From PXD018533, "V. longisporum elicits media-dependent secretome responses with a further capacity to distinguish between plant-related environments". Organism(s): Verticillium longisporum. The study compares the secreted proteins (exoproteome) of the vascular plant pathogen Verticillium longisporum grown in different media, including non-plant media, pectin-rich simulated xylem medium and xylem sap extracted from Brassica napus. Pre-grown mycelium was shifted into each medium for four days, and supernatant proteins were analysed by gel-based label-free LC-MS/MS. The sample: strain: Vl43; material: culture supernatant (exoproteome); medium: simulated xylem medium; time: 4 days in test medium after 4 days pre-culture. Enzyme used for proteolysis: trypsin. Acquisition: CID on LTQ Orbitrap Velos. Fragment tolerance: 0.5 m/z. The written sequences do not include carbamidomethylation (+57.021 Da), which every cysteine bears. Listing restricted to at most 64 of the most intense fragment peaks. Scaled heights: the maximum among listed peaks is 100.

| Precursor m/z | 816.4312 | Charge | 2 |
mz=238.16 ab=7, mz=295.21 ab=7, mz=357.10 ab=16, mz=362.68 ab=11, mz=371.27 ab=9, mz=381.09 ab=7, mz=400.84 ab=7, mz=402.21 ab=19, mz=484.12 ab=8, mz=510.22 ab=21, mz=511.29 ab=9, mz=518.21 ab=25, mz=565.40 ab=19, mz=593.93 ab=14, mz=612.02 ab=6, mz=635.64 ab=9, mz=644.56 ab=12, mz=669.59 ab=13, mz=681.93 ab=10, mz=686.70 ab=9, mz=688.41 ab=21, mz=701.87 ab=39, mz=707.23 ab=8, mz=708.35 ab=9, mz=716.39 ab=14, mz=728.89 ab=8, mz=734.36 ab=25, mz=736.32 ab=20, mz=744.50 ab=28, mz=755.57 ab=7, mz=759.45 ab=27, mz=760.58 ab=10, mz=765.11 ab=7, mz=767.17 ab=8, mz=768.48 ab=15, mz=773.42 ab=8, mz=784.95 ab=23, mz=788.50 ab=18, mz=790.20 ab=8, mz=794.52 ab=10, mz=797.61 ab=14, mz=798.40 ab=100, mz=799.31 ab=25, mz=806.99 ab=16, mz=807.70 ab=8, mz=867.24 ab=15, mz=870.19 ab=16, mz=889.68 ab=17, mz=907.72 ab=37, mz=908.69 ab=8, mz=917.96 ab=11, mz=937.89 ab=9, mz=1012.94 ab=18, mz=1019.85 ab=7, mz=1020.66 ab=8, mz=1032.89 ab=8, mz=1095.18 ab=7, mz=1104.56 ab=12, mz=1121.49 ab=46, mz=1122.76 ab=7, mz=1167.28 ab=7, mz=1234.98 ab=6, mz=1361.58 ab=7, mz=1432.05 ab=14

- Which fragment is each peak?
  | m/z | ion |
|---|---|
| 371.27 | y3+ +PVR |
| 518.21 | y4+ +F |
| 907.72 | y7+ +QNF |
| 1020.66 | y8+ +I |
| 1121.49 | y9+ +T |
| 759.45 | y13++ |
| 612.02 | b6+ |
| 1104.56 | y9-NH3+ |
| 701.87 | y12-H2O++ |
| 381.09 | b4-NH3+ |
| 707.23 | b7-H2O+ |
| 708.35 | b7-NH3+ |
| 908.69 | y7+ M+1 |

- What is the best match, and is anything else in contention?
  NPDAITIQNFFPVR, probability 0.98

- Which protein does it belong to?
  Uncharacterized protein (BN1723_013326, A0A0G4LRC9), residues 235 to 248; the same sequence is also encoded elsewhere (other genes: 2).

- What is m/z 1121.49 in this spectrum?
  m/z 1121.49 = y9+; the last 9 residues (TIQNFFPVR), charge 1+.

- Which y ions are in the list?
  y3, y4, y7, y8, y9 and y13.

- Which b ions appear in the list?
  b6.